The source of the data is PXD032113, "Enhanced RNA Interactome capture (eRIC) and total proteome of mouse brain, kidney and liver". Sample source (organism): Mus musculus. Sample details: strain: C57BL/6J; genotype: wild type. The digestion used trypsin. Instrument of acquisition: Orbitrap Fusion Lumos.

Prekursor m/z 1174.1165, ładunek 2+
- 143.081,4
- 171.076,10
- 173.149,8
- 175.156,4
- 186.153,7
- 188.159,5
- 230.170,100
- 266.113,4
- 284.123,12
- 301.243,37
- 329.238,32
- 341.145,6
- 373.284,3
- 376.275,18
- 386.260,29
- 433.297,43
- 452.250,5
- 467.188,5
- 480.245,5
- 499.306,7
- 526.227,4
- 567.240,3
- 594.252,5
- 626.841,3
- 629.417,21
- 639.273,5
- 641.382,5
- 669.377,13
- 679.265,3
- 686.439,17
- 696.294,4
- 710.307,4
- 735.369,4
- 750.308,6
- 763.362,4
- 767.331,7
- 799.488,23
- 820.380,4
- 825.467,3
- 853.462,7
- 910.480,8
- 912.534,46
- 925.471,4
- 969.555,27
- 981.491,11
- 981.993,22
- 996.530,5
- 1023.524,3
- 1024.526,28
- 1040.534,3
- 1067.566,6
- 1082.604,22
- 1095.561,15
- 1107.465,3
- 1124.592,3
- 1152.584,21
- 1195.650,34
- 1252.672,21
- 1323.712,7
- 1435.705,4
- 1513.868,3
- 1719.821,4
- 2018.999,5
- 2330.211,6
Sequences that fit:
* [TMT6plex]-VGP[Oxidation]P[Oxidation]GPSGNAGP[Oxidation]P[Oxidation]GP[Oxidation]P[Oxidation]GPVGK[TMT6plex] (prob. 75%)
Measured neutral mass: 2346.218 Da
Annotated peaks: 143.081 internal GP[Oxidation]-CO, 171.076 internal GP[Oxidation], 230.170 tag ion, 284.123 internal GP[Oxidation]P[Oxidation], 301.243 a1, 329.238 b1, 341.145 internal GP[Oxidation]P[Oxidation]G, 376.275 y1, 386.260 b2, 433.297 y2, 480.245 internal P[Oxidation]P[Oxidation]GPV, 499.306 b3, 526.227 internal P[Oxidation]GPSGN, 567.240 internal P[Oxidation]P[Oxidation]GP[Oxidation]P[Oxidation]G, 626.841 y11(2+), 629.417 y4, 641.382 a5, 669.377 b5, 686.439 y5, 799.488 y6, 825.467 a7, 853.462 b7, 910.480 b8, 912.534 y7, 969.555 y8, 981.491 y19(2+), 981.993 y19(2+)+i, 996.530 a9, 1024.526 b9, 1067.566 a10, 1082.604 y9, 1095.561 b10, 1124.592 a11, 1152.584 b11, 1195.650 y10, 1252.672 y11, 1323.712 y12, 1435.705 b14, 2018.999 y20